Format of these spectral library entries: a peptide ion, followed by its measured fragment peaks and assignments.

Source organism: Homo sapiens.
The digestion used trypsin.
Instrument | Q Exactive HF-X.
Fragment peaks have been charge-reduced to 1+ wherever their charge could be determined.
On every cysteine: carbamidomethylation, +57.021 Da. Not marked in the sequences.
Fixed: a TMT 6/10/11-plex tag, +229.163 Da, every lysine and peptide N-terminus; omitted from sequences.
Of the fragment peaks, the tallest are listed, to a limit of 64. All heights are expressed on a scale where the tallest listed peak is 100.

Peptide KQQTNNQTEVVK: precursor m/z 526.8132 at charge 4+
[101.071, 8] = imm Q
[102.055, 12] = imm E
[167.082, 4]
[171.150, 4]
[173.150, 5]
[175.119, 7]
[183.113, 10]
[185.093, 5]
[195.077, 4]
[201.124, 7]
[213.087, 5] = TE-H2O internal
[230.171, 49] = cleaved tag
[231.098, 6] = TE internal
[248.182, 4]
[376.277, 100] = y1
[386.260, 4]
[388.754, 13]
[391.566, 4]
[462.260, 6]
[475.345, 91] = y2
[481.313, 5]
[554.304, 5]
[559.435, 6] = a1
[574.414, 45] = y3
[577.839, 5] = b6-H2O^2+
[587.430, 20] = b1
[685.447, 6] = y4-H2O
[687.494, 6] = a2
[703.458, 19] = y4
[715.489, 30] = b2
[732.516, 7]
[804.505, 8] = y5
[815.552, 15] = a3
[843.547, 45] = b3
[900.567, 5]
[916.600, 14] = a4
[926.583, 7] = b4-H2O
[944.595, 29] = b4
[997.556, 9]
[1030.644, 14] = a5
[1058.639, 69] = b5
[1075.666, 9]
[1127.662, 4]
[1144.686, 14] = a6
[1155.655, 23] = b6-NH3
[1172.682, 77] = b6
[1189.708, 29]
[1272.746, 20] = a7
[1283.714, 10] = b7-NH3
[1300.741, 40] = b7
[1304.706, 7]
[1321.729, 7]
[1356.765, 13]
[1366.747, 17]
[1383.775, 24] = b8-H2O
[1401.787, 7] = b8
[1513.809, 6] = b9-NH3
[1530.832, 10] = b9
[1788.187, 7]
[1944.311, 7]
[1982.141, 9]
[2000.152, 16]
[2012.154, 8]
[2030.162, 6]
P(correct): 0.99

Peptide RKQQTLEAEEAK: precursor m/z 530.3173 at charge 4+
[101.071, 5] = imm Q
[102.055, 21] = imm E
[110.072, 15]
[112.087, 5] = imm R-NH3
[115.087, 5]
[116.071, 5]
[136.076, 6]
[155.082, 7]
[155.126, 6]
[156.124, 5]
[158.093, 8]
[158.137, 4]
[173.093, 5]
[173.150, 8]
[175.119, 32]
[175.157, 3]
[176.160, 5]
[186.154, 6]
[188.160, 7]
[214.562, 5]
[214.738, 7]
[230.171, 100] = cleaved tag
[248.182, 4]
[301.245, 7]
[329.239, 7]
[367.229, 5]
[376.277, 44] = y1
[386.260, 4]
[415.287, 4]
[443.283, 20]
[447.314, 32] = y2
[486.289, 6]
[502.320, 39]
[521.816, 4]
[524.670, 4]
[558.346, 6] = y3-H2O
[576.358, 11] = y3
[854.563, 4] = b3-NH3
[902.525, 4]
[954.626, 4]
[971.655, 3]
[982.621, 5] = b4-NH3
[1055.671, 7]
[1060.643, 6]
[1072.704, 32] = a5
[1083.671, 7] = b5-NH3
[1100.697, 19] = b5
[1185.786, 24] = a6
[1196.756, 4] = b6-NH3
[1213.785, 10] = b6
[1314.829, 26] = a7
[1325.799, 6] = b7-NH3
[1342.825, 44] = b7
[1385.865, 4] = a8
[1413.865, 8] = b8
[1432.895, 11]
[1514.913, 5] = a9
[1524.873, 8]
[1542.907, 4] = b9
[1589.027, 23]
[1807.063, 5]
[1810.055, 4]
[1945.162, 3]
[1961.169, 16]
P(correct): 0.99

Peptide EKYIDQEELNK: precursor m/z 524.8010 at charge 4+
[102.055, 2] = imm E
[110.072, 1]
[120.081, 1]
[230.171, 13] = cleaved tag
[289.208, 1]
[317.203, 4]
[376.277, 7] = y1
[402.292, 1]
[430.288, 4]
[490.320, 5] = y2
[493.345, 1]
[505.319, 2]
[543.371, 1]
[544.375, 2]
[603.405, 2] = y3
[618.404, 1]
[619.407, 2]
[668.322, 1]
[673.419, 2]
[691.429, 1]
[732.491, 2]
[819.524, 2]
[851.541, 2] = a3
[879.536, 3] = b3
[890.561, 4]
[891.561, 13]
[893.568, 12]
[964.626, 2] = a4
[992.620, 2] = b4
[1010.636, 1]
[1030.677, 2]
[1048.687, 100]
[1107.648, 12] = b5
[1124.674, 1]
[1207.712, 1] = a6
[1235.707, 4] = b6
[1336.755, 2] = a7
[1364.749, 3] = b7
[1493.796, 1] = b8
P(correct): 0.99